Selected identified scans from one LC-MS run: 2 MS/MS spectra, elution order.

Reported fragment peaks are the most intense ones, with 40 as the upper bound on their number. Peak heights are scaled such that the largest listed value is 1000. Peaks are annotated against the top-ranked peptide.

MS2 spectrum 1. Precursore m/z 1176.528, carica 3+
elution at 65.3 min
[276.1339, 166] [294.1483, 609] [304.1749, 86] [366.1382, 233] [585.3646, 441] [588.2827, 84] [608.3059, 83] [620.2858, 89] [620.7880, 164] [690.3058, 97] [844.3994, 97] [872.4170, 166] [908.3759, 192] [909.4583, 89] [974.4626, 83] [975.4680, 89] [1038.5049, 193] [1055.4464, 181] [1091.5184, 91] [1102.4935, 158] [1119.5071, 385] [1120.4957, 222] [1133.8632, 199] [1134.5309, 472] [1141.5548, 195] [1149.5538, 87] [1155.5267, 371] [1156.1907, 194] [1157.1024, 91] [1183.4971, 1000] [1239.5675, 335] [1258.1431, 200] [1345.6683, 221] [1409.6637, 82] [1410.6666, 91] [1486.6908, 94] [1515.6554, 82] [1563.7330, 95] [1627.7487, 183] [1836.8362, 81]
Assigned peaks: 294.1483 -> y2, 608.3059 -> y5, 872.4170 -> y7, 1102.4935 -> y9, 1239.5675 -> y10, 620.2858 -> y10++, 1409.6637 -> y12, 304.1749 -> b2, 690.3058 -> b5, 908.3759 -> b7, 1055.4464 -> b8, 1183.4971 -> b9, 1627.7487 -> b13, 1038.5049 -> y9-CH4SO, 1345.6683 -> y12-CH4SO, 1836.8362 -> y17-CH4SO, 276.1339 -> internal FQ, 1410.6666 -> y12 M+1
Candidates:
- FRC(cam)PESMFQPSFLGM(ox)ESAGIHETTYNSIM(ox)K | very likely
Cleavages seen: 12 of 29
From protein: Actin (DPMN_146333, A0A9D4F5N1)
Observed mass: 3526.562 Da

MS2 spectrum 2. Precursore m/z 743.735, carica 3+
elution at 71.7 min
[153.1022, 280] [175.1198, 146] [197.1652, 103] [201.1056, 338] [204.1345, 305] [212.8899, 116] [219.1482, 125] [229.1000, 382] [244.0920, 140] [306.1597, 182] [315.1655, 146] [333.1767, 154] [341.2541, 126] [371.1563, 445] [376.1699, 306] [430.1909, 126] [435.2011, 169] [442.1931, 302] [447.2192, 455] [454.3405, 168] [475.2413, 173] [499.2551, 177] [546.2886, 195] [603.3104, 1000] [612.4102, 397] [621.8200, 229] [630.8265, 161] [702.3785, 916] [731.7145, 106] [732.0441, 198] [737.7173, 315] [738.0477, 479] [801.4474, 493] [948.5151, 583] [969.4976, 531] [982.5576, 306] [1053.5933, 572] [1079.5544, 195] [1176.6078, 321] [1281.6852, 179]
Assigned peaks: 204.1345 -> y2, 333.1767 -> y3, 447.2192 -> y4, 546.2886 -> y5, 603.3104 -> y6, 702.3785 -> y7, 801.4474 -> y8, 948.5151 -> y9, 1079.5544 -> y10, 1176.6078 -> y11, 341.2541 -> b3, 454.3405 -> b4, 612.4102 -> b6, 982.5576 -> b10, 1053.5933 -> b11, 1281.6852 -> b13, 315.1655 -> y3-H2O, 430.1909 -> y4-NH3, 201.1056 -> internal PM-CO, 229.1000 -> internal PM, 244.0920 -> internal NE, 371.1563 -> internal PSAD, 376.1699 -> internal PMF, 442.1931 -> internal PSADA, 475.2413 -> internal PMFV
Candidates:
- KVIISAPSADAPMFVVGVNEGK | near certain
Cleavages seen: 14 of 21
From protein: Glyceraldehyde-3-phosphate dehydrogenase (DPMN_123012, A0A9D4GTI0)
Observed mass: 2228.183 Da

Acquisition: Origin (species): Dreissena polymorpha. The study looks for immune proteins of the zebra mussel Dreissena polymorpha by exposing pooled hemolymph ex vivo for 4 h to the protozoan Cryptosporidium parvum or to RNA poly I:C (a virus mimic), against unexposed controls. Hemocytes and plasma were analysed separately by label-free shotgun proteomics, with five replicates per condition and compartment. The enzyme used for digestion was trypsin. Tandem mass spectra were obtained on Q Exactive HF.